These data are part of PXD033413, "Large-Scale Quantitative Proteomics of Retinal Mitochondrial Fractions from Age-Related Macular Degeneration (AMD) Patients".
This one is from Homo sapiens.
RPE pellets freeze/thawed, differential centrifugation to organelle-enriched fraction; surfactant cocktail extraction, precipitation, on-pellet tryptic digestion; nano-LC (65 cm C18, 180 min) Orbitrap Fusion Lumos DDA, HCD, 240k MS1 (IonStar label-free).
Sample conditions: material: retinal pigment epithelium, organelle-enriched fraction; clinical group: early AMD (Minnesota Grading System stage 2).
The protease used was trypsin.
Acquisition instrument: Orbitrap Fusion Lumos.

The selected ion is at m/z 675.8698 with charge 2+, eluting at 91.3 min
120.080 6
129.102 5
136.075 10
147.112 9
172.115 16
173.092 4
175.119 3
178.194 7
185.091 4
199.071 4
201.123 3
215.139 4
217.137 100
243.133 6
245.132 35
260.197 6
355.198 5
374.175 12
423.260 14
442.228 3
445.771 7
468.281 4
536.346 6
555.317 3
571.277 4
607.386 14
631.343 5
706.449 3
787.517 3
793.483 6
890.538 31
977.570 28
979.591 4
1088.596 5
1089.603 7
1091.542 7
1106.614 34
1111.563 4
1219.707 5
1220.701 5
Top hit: MLESPSVAIYIK [99%]
Modifications: none
Chemical formula: C62H103N13O18S
Monoisotopic mass: 1349.7265 Da
Mass error: -1.1 ppm
Matched intensity: 86%
Backbone bonds with an ion: 11 of 11
Organism: Homo sapiens
Order taken from the database: none
Ions assigned: y1-H2O (129.10), Y immonium (136.08), y1 (147.11), internal SP (185.09), internal LE-CO (215.14), a2 (217.14), internal LE (243.13), b2 (245.13), y2 (260.20), internal PSVA (355.20), b3 (374.18), y3 (423.26), y8++ (445.77), internal PSVAI (468.28), y4 (536.35), y5 (607.39), internal PSVAIY (631.34), y6 (706.45), y7 (793.48), y8 (890.54), y9 (977.57), y10-H2O (1088.60), y10-H2O iso1 (1089.60), b10 (1091.54), y10 (1106.61), y11 (1219.71), y11 iso1 (1220.70)